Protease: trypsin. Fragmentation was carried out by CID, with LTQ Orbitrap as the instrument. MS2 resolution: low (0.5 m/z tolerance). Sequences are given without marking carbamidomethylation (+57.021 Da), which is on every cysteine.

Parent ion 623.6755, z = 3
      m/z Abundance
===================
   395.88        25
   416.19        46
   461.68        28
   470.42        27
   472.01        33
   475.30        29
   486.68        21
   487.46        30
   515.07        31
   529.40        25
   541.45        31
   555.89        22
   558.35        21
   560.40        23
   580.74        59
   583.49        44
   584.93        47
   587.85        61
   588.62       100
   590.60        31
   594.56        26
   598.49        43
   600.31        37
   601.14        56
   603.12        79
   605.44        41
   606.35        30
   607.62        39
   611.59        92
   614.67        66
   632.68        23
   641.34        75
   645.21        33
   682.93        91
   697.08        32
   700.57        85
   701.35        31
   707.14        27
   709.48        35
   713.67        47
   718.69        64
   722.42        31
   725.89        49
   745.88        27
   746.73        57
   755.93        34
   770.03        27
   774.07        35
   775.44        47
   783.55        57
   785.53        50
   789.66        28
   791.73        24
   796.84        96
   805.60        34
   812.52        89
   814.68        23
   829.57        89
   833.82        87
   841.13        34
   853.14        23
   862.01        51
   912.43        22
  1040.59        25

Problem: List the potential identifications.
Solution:
  LQAGLDDQAQQLTAGLVK	99%

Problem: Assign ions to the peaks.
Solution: y5-NH3 or y9-H2O++ 470.42, y5 487.46, y10++ 515.07, b11++ 584.93, y6 588.62, b6 598.49, b12-H2O++ 632.68, b12++ 641.34, b15++ 755.93, y15-H2O++ 770.03, b16++ 812.52, y16++ 814.68, y8 829.57, b17-H2O++ 853.14, b17++ 862.01, b9 912.43, b10 1040.59

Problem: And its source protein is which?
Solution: Uncharacterized protein (GGE66_006771, A0A7W9ZZL8, Rhizobium leguminosarum), residues 44 to 61.

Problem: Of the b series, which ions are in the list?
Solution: b6, b9, b10, b11, b12, b15, b16 and b17.

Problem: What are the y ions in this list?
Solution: y5, y6, y8, y10 and y16.